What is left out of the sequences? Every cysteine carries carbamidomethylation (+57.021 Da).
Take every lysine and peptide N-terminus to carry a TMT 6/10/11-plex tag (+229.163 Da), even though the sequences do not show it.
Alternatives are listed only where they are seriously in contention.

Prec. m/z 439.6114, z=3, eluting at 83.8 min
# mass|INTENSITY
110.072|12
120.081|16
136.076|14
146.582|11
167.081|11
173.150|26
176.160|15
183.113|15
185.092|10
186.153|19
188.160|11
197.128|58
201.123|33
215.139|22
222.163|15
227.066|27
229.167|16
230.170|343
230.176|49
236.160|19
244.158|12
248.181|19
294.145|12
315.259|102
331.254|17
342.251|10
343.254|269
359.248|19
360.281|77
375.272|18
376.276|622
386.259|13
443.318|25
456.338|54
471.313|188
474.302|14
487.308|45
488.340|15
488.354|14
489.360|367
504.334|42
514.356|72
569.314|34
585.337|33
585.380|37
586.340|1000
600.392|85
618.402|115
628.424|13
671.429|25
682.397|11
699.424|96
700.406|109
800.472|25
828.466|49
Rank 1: LQDLELK
Probability: 0.95
Mods: only the fixed ones; Monoisotopic mass: 1315.8117 Da; Share of listed intensity explained: 77%; Precursor neutral mass: 1315.812 Da; Order taken from the database: none
Labelled peaks:
intact tag	230.170
a(1)	315.259
b(1)	343.254
y(1)-NH3	359.248
y(1)	376.276
a(2)	443.318
b(2)	471.313
y(2)	489.360
b(3)-NH3	569.314
b(3)	586.340
y(3)-H2O	600.392
y(3)	618.402
a(4)	671.429
b(4)-NH3	682.397
b(4)	699.424
a(5)	800.472
b(5)	828.466

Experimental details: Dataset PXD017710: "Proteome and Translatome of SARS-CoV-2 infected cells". Sample organism: Homo sapiens. The sample: run type: fraction series; material: cells; fraction: 4. Proteins were proteolysed with trypsin. Precursors were fragmented using HCD; instrument: Q Exactive HF.